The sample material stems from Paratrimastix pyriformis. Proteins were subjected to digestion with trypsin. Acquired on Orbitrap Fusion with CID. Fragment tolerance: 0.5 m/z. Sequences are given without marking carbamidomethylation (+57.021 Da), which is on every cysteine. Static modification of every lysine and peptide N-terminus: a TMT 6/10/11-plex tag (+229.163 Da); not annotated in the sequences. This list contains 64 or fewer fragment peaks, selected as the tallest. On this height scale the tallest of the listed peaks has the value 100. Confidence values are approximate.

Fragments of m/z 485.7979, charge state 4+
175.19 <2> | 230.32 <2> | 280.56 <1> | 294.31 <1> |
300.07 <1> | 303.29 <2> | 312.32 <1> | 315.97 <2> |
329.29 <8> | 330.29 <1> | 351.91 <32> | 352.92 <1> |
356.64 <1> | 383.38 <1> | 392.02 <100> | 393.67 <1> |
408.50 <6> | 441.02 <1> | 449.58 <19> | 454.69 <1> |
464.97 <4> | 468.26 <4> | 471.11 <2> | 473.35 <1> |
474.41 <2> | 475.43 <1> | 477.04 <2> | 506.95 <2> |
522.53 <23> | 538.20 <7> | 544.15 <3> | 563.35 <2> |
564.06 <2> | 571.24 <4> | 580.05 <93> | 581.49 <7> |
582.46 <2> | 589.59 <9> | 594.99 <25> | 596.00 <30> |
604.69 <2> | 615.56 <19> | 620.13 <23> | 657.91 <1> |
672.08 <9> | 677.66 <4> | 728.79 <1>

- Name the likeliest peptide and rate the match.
  1. KDLIDDALLRPGR (99%)

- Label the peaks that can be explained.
  - y7++, 392.02
- b6++, 580.05
- b2++, 351.91
- b5++, 522.53
- y11++, 620.13
- y8++, 449.58
- b7++, 615.56
- b8++, 672.08
- b12+++, 589.59
- y3, 329.29
- y5-NH3, 581.49
- b3++, 408.50
- y4-NH3, 468.26
- b4++, 464.97
- y12++, 677.66
- y10++, 563.35
- y5-NH3 isotope, 582.46
- y9++, 506.95

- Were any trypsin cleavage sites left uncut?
  The missed-cleavage count is 1, with no cut after K1.

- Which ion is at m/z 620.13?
  The annotation at m/z 620.13 is y11++, which stands for the last 11 residues (LIDDALLRPGR), charge 2+.

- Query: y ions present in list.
  y3, y7, y8, y9, y10, y11 and y12.

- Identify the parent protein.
  Vesicle-fusing ATPase (PAPYR_9960, A0ABQ8UCR1), residues 821 to 833 (not unique: other genes encoding it, 1).